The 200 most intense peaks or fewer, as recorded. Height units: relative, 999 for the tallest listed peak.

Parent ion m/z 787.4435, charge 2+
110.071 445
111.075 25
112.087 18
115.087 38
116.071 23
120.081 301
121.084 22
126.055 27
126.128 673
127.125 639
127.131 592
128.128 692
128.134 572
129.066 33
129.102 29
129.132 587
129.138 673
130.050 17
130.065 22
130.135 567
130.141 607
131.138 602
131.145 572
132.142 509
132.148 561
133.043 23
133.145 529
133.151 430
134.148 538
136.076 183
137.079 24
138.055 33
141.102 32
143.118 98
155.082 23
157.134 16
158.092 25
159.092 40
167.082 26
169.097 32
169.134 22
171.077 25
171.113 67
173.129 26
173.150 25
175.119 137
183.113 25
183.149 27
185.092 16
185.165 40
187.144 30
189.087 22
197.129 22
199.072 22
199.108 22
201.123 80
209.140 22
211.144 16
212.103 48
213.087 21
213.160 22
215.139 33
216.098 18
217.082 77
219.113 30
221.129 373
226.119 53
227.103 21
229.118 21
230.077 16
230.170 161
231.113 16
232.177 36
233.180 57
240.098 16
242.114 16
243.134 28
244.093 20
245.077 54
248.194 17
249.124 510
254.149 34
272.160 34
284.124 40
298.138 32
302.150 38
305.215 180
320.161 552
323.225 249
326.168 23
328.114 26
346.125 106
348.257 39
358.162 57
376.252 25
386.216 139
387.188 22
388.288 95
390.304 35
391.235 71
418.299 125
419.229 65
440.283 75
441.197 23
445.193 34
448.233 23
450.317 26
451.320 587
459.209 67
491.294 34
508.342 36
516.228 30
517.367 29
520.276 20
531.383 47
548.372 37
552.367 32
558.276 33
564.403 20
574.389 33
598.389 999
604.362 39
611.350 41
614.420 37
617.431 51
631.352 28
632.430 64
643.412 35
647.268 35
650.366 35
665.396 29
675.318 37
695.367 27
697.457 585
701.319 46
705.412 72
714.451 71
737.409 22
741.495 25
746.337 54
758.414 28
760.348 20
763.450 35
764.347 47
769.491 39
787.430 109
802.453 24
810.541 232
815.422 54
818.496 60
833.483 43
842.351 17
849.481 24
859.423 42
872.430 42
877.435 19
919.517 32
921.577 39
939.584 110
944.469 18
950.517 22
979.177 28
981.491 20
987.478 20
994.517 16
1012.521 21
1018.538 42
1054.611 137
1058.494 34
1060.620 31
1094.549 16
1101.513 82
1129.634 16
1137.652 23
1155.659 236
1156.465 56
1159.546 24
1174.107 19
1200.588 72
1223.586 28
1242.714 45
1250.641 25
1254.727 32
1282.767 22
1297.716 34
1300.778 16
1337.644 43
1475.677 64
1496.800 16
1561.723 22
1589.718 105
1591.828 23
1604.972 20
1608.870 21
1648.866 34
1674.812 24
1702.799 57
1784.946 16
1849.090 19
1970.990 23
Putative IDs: {"TFAVTDELVFK(tmtpro)": "confident"}
Mods: a TMTpro tag on K11
Calculated monoisotopic mass: 1572.8724 Da
Precursor error: +0.0 ppm
Matched intensity: 73%
Cleavages seen: 9 of 10
Taxon: Rattus norvegicus
Neutral mass: 1572.872 Da
Stretches of unproven order: T1-F2
Identified fragments:
m/z 120.081: imm(F)
m/z 121.084: imm(F) iso1
m/z 126.128: reporter
m/z 127.125: reporter
m/z 127.131: reporter
m/z 128.128: reporter
m/z 128.134: reporter
m/z 129.132: reporter
m/z 129.138: reporter
m/z 130.135: reporter
m/z 130.141: reporter
m/z 131.138: reporter
m/z 131.145: reporter
m/z 132.142: reporter
m/z 132.148: reporter
m/z 133.145: reporter
m/z 133.151: reporter
m/z 134.148: reporter
m/z 143.118: int AV-CO
m/z 171.113: int AV
m/z 173.129: int VT-CO
m/z 183.113: int VT-H2O
m/z 185.165: int LV-CO
m/z 189.087: int TD-CO
m/z 199.072: int TD-H2O
m/z 201.123: int VT
m/z 213.160: int LV
m/z 215.139: int EL-CO
m/z 217.082: int TD
m/z 219.113: int FA
m/z 221.129: a2
m/z 231.113: b2-H2O
m/z 243.134: int EL
m/z 245.077: int DE
m/z 249.124: b2
m/z 254.149: int AVT-H2O
m/z 272.160: int AVT
m/z 302.150: b3-H2O
m/z 305.215: whole tag
m/z 320.161: b3
m/z 328.114: int TDE-H2O
m/z 346.125: int TDE
m/z 358.162: int DEL
m/z 387.188: int AVTD
m/z 391.235: a4
m/z 419.229: b4
m/z 445.193: int VTDE
m/z 451.320: y1
m/z 459.209: int TDEL
m/z 520.276: b5
m/z 598.389: y2
m/z 697.457: y3
m/z 746.337: b7-H2O
m/z 764.347: b7
m/z 810.541: y4
m/z 859.423: b8-H2O
m/z 877.435: b8
m/z 921.577: y5-H2O
m/z 939.584: y5
m/z 1054.611: y6
m/z 1137.652: y7-H2O
m/z 1155.659: y7
m/z 1254.727: y8

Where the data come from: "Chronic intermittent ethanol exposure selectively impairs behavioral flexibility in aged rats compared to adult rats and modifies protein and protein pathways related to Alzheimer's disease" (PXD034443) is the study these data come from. Species sampled: Rattus norvegicus. The sample: material: hippocampus; time: young adult (8 weeks old at start); tmt mix: ethanol gavage and water gavage rats; fraction: 21. Digestion of the proteins employed trypsin. These spectra were measured on Q Exactive HF.